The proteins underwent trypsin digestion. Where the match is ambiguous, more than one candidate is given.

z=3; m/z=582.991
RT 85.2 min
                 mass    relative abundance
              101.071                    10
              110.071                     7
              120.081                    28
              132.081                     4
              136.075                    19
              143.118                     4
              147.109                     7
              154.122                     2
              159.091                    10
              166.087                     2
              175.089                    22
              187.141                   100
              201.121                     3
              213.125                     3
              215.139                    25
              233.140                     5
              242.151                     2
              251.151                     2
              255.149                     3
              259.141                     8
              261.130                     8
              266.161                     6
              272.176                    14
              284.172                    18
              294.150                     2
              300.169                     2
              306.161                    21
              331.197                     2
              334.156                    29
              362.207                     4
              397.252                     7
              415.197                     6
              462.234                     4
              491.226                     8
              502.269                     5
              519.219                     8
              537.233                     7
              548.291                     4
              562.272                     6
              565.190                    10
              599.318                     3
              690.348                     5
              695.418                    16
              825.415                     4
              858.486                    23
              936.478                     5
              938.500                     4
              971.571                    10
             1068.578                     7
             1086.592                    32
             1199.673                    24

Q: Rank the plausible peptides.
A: TLFWIDIYNALIHK
Match probability: 99%
Other possibilities: nothing close

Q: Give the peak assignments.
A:
284.172,y2+
397.252,y3+
695.418,y6+
858.486,y7+
971.571,y8+
1086.592,y9+
1199.673,y10+
215.139,b2+
362.207,b3+
548.291,b4+
266.161,y2-H2O+
1068.578,y9-H2O+
187.141,a2+
251.151,int. IH
272.176,int. WI-CO
300.169,int. WI
306.161,int. FW-CO
334.156,int. FW
415.197,int. WID
462.234,int. IYNA
110.071,immonium H
120.081,immonium F
136.075,immonium Y
159.091,immonium W

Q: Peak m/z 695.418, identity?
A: What appears at m/z 695.418 is y6+, namely the last 6 residues (NALIHK), charge 1+.

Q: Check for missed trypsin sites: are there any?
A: There are none.